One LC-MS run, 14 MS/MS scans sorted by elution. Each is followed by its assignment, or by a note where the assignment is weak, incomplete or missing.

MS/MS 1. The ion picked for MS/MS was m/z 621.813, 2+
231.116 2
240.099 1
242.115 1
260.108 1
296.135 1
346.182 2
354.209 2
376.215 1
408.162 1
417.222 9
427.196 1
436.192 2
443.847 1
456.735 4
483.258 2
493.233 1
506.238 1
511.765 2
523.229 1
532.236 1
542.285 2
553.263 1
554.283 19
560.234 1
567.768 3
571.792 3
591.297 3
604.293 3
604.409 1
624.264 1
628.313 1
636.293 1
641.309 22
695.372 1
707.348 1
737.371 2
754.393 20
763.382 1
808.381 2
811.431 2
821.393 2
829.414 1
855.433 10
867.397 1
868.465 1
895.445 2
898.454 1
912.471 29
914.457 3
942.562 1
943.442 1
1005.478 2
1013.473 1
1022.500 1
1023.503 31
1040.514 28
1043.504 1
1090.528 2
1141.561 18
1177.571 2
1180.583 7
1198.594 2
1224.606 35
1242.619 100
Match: TTQGTLSHANGR
Reliability: 99%
Close rivals: none found
Protein match: TonB-linked outer membrane protein, SusC/RagA family (SAMN05444388_10228, A0A1M5IBV6)
Marked peaks: {"SHA internal": 296.135, "y3": 346.182, "y4": 417.222, "y9 2+": 456.735, "b10 2+": 506.238, "y10-H2O 2+": 511.765, "y5": 554.283, "y6": 641.309, "y7-NH3": 737.371, "y7": 754.393, "b8-H2O": 808.381, "y8": 855.433, "y9-NH3": 895.445, "y9": 912.471, "y10-H2O": 1022.500, "y10-NH3": 1023.503, "y10": 1040.514, "y11": 1141.561, "p": 1242.619}

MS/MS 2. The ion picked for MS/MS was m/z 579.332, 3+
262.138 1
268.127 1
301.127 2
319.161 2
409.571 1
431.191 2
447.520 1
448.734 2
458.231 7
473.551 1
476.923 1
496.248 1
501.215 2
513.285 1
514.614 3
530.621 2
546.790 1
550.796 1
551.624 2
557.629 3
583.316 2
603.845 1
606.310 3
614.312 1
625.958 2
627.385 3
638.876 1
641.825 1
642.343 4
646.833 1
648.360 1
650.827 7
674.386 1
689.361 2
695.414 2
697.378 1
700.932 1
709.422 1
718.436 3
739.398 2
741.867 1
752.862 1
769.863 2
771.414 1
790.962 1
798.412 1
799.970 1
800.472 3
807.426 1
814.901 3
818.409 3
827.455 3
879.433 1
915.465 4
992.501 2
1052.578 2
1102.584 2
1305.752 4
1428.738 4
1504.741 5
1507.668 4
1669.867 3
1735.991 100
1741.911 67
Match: HYEAPIRKPLVIGDK
Reliability: 40%
Close rivals: none found
Marked peaks: {"y2": 262.138, "b2": 301.127, "y3": 319.161, "b4": 501.215, "b12 2+": 709.422, "y13 2+": 718.436, "y14-H2O 2+": 790.962, "y14 2+": 799.970, "p": 1735.991}

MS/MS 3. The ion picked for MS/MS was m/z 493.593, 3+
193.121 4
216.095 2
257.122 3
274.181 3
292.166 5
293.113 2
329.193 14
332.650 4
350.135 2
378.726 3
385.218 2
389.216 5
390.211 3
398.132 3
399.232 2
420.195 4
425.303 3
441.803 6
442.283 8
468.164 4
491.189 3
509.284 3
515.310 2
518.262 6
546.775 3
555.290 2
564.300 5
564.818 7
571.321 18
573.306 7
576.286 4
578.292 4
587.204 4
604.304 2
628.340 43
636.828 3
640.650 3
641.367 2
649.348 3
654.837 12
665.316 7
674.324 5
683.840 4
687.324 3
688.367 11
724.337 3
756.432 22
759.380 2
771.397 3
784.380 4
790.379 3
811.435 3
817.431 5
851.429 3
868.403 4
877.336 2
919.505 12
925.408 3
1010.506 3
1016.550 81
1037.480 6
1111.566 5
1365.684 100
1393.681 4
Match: IGYEPYKGEIPGR
Reliability: 99%
Close rivals: none found
Protein match: Large ribosomal subunit assembly factor BipA (bipA, A0A1M5JGF5)
Marked peaks: {"YK internal": 292.166, "YE internal": 293.113, "y3": 329.193, "GYE internal": 350.135, "y7 2+": 378.726, "PYK internal": 389.216, "y4": 442.283, "EPYK internal": 518.262, "y10-H2O 2+": 564.300, "y5": 571.321, "y10 2+": 573.306, "y6": 628.340, "y11 2+": 654.837, "PYKGEI internal": 688.367, "y7": 756.432, "b7": 851.429, "y8": 919.505, "y9": 1016.550, "b9": 1037.480, "y12": 1365.684}

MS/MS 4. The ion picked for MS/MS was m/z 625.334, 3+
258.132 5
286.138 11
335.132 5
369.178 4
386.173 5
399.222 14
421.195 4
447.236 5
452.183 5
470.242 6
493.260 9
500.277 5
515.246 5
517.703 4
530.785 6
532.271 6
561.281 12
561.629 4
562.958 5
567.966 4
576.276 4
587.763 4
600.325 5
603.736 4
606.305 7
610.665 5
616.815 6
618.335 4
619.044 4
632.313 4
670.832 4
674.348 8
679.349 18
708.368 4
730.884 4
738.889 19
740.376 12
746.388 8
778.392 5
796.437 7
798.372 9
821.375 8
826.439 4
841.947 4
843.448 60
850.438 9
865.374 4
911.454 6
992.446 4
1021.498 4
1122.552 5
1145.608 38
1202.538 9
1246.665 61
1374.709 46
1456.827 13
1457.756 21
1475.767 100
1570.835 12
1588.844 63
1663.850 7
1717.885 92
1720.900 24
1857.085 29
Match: GVELTQTSSKPGAAMQIR
Reliability: 99%
Close rivals: none found
Protein match: TonB-linked outer membrane protein, SusC/RagA family (SAMN05444388_11739, A0A1M5VFT2)
Marked peaks: {"b3": 286.138, "b4": 399.222, "b5": 500.277, "y5": 618.335, "y13-NH3 2+": 679.349, "y7": 746.388, "y8": 843.448, "b17 2+": 850.438, "y11": 1145.608, "y12": 1246.665, "y13": 1374.709, "y14-H2O": 1457.756, "y14": 1475.767, "y15-H2O": 1570.835, "y15": 1588.844, "y16": 1717.885}

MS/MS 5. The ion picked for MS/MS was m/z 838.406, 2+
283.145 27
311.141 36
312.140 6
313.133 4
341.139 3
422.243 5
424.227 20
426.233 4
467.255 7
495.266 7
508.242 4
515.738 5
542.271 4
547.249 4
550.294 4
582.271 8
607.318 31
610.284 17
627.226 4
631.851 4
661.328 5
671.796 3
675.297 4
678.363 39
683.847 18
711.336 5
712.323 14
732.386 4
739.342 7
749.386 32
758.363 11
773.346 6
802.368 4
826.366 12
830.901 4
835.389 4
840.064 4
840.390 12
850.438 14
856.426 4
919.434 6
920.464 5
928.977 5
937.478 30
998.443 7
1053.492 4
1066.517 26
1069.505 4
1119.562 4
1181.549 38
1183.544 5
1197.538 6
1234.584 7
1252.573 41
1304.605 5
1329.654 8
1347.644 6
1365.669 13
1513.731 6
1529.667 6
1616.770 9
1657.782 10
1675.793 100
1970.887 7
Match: YFIADESTAAGQQFK
Reliability: 99%
Close rivals: none found
Protein match: Copper-binding protein MbnP-like domain-containing protein (SAMN05444388_102587, A0A1M5JL08)
Marked peaks: {"a2": 283.145, "b2": 311.141, "y3": 422.243, "b3": 424.227, "b4": 495.266, "y4": 550.294, "y11-H2O 2+": 582.271, "y5": 607.318, "b5": 610.284, "y6-NH3": 661.328, "y6": 678.363, "a6": 711.336, "b6": 739.342, "y7": 749.386, "b7": 826.366, "y8": 850.438, "y9-NH3": 920.464, "y9": 937.478, "b9": 998.443, "y10": 1066.517, "b10": 1069.505, "y11": 1181.549, "y12-H2O": 1234.584, "y12": 1252.573, "y13-H2O": 1347.644, "y13": 1365.669, "b14": 1529.667, "p": 1675.793}

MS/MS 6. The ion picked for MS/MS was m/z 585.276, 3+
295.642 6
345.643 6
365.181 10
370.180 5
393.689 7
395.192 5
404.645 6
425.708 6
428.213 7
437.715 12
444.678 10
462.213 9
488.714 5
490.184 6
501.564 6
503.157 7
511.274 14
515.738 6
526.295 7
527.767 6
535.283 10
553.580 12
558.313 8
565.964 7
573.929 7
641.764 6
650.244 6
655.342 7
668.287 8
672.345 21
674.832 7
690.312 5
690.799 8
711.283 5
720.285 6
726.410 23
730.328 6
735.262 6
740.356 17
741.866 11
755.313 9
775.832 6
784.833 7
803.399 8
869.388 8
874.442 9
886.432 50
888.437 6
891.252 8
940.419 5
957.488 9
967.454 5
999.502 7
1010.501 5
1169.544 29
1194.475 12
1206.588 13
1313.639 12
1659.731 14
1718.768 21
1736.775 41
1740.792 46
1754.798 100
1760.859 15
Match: GT(-h2o)NWQDAIFNNHAQR
Reliability: 35%
Close rivals: none found
Marked peaks: {"y6 2+": 370.180, "y4": 511.274, "b12 2+": 690.799, "b7": 755.313, "y7-NH3": 869.388, "y7": 886.432, "y8": 999.502, "y11": 1313.639}

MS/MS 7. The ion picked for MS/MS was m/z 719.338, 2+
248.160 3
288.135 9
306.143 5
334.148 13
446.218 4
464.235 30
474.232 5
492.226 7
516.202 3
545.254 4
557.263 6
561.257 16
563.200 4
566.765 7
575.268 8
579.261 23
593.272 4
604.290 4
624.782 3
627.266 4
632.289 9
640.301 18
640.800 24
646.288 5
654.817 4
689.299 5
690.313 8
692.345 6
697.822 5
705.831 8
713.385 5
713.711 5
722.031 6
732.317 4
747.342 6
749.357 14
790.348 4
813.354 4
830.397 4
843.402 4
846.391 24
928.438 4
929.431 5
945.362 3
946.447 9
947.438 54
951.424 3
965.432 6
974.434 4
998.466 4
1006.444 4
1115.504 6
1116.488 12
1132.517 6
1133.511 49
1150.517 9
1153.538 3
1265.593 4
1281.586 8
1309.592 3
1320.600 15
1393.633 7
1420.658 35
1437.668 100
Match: ASFWT(-h2o)NGIDSETK
Reliability: 50%
Close rivals: none found
Marked peaks: {"y2": 248.160, "b3-H2O": 288.135, "b3": 306.143, "y4-H2O": 446.218, "y4": 464.235, "b4": 492.226, "y5-H2O": 561.257, "y10 2+": 566.765, "y5": 579.261, "y11 2+": 640.301, "y11 2+ isotope": 640.800, "b6": 689.299, "y6": 692.345, "y7": 749.357, "y8-NH3": 846.391, "y9-H2O": 928.438, "y9": 946.447, "b9": 974.434, "y10-NH3": 1115.504, "y10": 1132.517, "p": 1437.668}

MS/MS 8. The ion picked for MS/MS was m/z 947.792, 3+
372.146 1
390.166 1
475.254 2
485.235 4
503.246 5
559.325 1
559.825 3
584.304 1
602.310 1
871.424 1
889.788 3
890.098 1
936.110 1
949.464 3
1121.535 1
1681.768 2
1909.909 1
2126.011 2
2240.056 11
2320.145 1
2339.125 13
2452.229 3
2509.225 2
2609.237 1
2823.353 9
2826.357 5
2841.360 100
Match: SSGTGIVNTDIDYNN(deam)GDPNIKNIYQK
Reliability: 65%
Close rivals: SSGTGIVNTDIDYN(deam)NGDPNIKNIYQK (15%)
Localization is not certain.
Marked peaks (top candidate): {"b5-H2O": 372.146, "b5": 390.166, "a6": 475.254, "b6-H2O": 485.235, "b6": 503.246, "y9 2+": 559.325, "b7-H2O": 584.304, "b7": 602.310, "y16": 1909.909, "y18": 2126.011, "y19": 2240.056, "y20": 2339.125, "y21": 2452.229, "y22": 2509.225, "p": 2841.360}

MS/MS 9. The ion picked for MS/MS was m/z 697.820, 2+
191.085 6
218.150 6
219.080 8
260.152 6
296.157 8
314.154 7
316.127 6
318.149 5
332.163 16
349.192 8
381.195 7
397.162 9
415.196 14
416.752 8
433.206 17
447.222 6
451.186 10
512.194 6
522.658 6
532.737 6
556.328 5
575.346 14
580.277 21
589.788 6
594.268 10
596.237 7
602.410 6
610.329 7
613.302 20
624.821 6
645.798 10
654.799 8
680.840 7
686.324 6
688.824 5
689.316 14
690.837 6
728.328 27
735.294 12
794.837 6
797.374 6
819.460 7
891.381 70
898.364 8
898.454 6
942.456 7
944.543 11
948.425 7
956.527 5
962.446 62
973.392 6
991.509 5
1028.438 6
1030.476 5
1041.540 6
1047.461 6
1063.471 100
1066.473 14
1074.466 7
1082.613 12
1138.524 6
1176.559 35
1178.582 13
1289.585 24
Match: SMLTAYDYTMAK
Reliability: 99%
Close rivals: none found
Protein match: 3-methyl-2-oxobutanoate hydroxymethyltransferase (panB, A5FAQ5)
Marked peaks: {"a2": 191.085, "y2": 218.150, "b2": 219.080, "b3-H2O": 314.154, "b3": 332.163, "y3": 349.192, "b4-H2O": 415.196, "b4": 433.206, "y10-NH3 2+": 580.277, "y5": 613.302, "y11-NH3 2+": 645.798, "p-H2O 2+": 688.824, "p-NH3 2+": 689.316, "y6": 728.328, "y7": 891.381, "b9-H2O": 1028.438, "y9": 1063.471, "y10": 1176.559, "y11-H2O": 1289.585}

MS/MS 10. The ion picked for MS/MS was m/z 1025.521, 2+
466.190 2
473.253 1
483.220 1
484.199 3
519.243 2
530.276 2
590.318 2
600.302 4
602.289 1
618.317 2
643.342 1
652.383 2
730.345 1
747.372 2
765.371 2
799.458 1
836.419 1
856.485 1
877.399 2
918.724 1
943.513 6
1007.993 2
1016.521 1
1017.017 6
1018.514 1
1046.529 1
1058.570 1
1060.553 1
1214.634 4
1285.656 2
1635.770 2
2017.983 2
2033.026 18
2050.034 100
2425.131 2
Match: QTTSTVFAGVDSGFNHLIR
Reliability: 90%
Close rivals: none found
Protein match: Diaminopimelate decarboxylase (lysA, A0A1M5PYZ0)
Marked peaks: {"b5": 519.243, "a6": 590.318, "b6-H2O": 600.302, "b6": 618.317, "y12 2+": 643.342, "y5": 652.383, "b7-H2O": 747.372, "b7": 765.371, "y6": 799.458, "b8": 836.419, "y7": 856.485, "y8": 943.513, "p-H2O 2+": 1016.521, "p-NH3 2+": 1017.017, "y11": 1214.634, "y12": 1285.656, "p": 2050.034}

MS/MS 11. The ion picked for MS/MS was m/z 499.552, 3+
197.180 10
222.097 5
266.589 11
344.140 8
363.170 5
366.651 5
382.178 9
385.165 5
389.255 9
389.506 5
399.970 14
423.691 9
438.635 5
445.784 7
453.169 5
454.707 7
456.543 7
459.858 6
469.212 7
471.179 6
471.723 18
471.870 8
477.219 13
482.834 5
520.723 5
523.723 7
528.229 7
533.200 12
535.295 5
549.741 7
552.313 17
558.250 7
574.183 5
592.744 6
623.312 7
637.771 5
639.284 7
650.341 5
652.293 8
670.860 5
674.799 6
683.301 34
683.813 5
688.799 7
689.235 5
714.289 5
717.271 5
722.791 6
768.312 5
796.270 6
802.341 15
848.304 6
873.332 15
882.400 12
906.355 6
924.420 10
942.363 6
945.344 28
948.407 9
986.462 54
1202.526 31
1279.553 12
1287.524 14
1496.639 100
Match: MYTDPIADYLTR with a calcium ion in place of two protons (+37.947 Da) (unlocalised)
Reliability: 40%
Close rivals: none found
Marked peaks: {"y5-H2O 2+": 344.140, "y3": 389.255, "y4-NH3": 535.295, "y4": 552.313, "y11-NH3 2+": 674.799, "y11 2+": 683.301, "b8": 945.344, "y8": 986.462, "y10": 1202.526, "p": 1496.639}

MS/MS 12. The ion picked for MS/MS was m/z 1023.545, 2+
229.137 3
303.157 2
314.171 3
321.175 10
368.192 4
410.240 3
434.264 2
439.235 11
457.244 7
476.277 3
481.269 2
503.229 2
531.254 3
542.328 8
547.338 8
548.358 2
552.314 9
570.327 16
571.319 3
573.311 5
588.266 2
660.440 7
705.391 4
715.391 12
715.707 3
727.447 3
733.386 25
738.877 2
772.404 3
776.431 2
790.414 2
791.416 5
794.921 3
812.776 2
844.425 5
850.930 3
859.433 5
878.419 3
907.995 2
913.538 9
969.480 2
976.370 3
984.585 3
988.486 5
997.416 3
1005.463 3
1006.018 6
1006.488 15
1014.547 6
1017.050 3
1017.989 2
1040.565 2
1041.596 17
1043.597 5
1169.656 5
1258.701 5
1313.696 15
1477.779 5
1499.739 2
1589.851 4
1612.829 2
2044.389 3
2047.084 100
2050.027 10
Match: GAAASVLYGSQGAN(-nh3)GVILLSSK
Reliability: 70%
Close rivals: none found
Marked peaks: {"y3": 321.175, "y4": 434.264, "b6-H2O": 439.235, "b6": 457.244, "a7": 542.328, "y5": 547.338, "b7-H2O": 552.314, "b7": 570.327, "y6": 660.440, "a8": 705.391, "b8-H2O": 715.391, "b8": 733.386, "y15 2+": 738.877, "b9-H2O": 772.404, "b9": 790.414, "b10-H2O": 859.433, "y9": 913.538, "y10": 984.585, "b11-NH3": 988.486, "p-H2O 2+": 1014.547, "y11": 1041.596, "y12": 1169.656, "y14": 1313.696, "b17": 1499.739, "y16": 1589.851, "b18": 1612.829}

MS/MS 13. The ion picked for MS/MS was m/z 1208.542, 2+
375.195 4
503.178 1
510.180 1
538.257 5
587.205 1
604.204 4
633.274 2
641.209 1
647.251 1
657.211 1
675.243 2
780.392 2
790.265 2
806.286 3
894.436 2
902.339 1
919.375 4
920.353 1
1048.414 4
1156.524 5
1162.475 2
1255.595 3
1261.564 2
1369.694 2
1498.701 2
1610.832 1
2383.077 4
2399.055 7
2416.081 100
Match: GDNADMAMIELVDFNELYNGGK
Reliability: 99%
Close rivals: none found
Protein match: Large ribosomal subunit protein bL17 (rplQ, A5FN14)
Marked peaks: {"y4": 375.195, "y5": 538.257, "b6": 604.204, "a7": 647.251, "b7": 675.243, "y7": 780.392, "b8": 806.286, "y8": 894.436, "b9-NH3": 902.339, "b9": 919.375, "b10": 1048.414, "y10": 1156.524, "y11": 1255.595, "y14": 1610.832, "p": 2416.081}

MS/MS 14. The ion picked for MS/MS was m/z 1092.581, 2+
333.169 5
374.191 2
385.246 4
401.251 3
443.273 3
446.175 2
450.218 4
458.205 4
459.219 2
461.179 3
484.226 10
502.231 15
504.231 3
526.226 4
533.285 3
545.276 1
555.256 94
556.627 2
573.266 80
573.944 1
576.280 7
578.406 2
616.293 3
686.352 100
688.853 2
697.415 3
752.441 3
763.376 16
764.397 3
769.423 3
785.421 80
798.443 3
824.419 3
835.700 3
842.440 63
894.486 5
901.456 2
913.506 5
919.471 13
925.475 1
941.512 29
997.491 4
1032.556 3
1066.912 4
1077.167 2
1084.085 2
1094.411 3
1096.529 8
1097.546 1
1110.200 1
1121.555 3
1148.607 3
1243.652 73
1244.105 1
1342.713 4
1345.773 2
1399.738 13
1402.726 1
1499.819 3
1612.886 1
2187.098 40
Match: FN(-nh3)GVTALVGVPNIGVETSIGEK
Reliability: 35%
Close rivals: none found
Marked peaks: {"VTAL internal": 385.246, "b5-H2O": 484.226, "b5": 502.231, "y5": 533.285, "b6-H2O": 555.256, "b6": 573.266, "b7": 686.352, "y7": 763.376, "b8": 785.421, "b9-H2O": 824.419, "b9": 842.440, "y9-H2O": 901.456, "y9": 919.471, "b10": 941.512, "y10": 1032.556, "p-NH3 2+": 1084.085, "y12": 1243.652, "y13": 1342.713, "y14": 1399.738}

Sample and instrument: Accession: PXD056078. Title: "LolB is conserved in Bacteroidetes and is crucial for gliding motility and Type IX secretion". Sample: Flavobacterium johnsoniae. Protein digestion was performed with trypsin. Measurements were performed with timsTOF Pro as the instrument.